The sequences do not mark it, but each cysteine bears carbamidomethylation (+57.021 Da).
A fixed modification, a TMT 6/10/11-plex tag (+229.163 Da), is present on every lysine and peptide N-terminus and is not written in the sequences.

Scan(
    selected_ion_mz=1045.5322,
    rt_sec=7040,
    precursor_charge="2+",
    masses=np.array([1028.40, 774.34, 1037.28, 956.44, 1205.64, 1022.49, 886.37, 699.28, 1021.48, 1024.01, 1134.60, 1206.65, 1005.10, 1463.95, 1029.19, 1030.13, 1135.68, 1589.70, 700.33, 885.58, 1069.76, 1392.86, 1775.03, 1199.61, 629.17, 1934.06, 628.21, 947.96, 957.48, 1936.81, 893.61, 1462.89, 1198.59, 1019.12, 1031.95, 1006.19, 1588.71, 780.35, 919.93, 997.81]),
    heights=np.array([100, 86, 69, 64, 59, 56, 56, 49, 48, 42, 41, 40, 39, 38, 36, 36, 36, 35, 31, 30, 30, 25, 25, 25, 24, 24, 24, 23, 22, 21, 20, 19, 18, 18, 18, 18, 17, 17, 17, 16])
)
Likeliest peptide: STCNSLELAWAPVEGAR [fairly confident, 90%]
Chemical formula: C87[13C]4H145N24[15N]O29S
Precursor error: +1.6 ppm
Bond coverage: 6 of 16
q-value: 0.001
Protein's organism: Paratrimastix pyriformis
Residues whose order the peaks leave open: S1-L6, P12-R17
Identified fragments: 628.21 y6; 699.28 y7; 885.58 y8; 956.44 y9; 957.48 y9 isotope; 1021.48 b7; 1069.76 y10; 1134.60 b8; 1135.68 b8 isotope; 1198.59 y11; 1205.64 b9; 1206.65 b9 isotope; 1462.89 b11

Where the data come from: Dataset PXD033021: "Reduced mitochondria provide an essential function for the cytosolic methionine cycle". The sample was sourced from Paratrimastix pyriformis. Recorded for this sample: material: cells; tmt channels: differential centrifugation subcellular fractions (LOPIT). The enzyme used for digestion was trypsin. The spectra come from Orbitrap Fusion, and fragmentation was by CID. Fragments were measured at unit resolution, so match them within 0.5 m/z.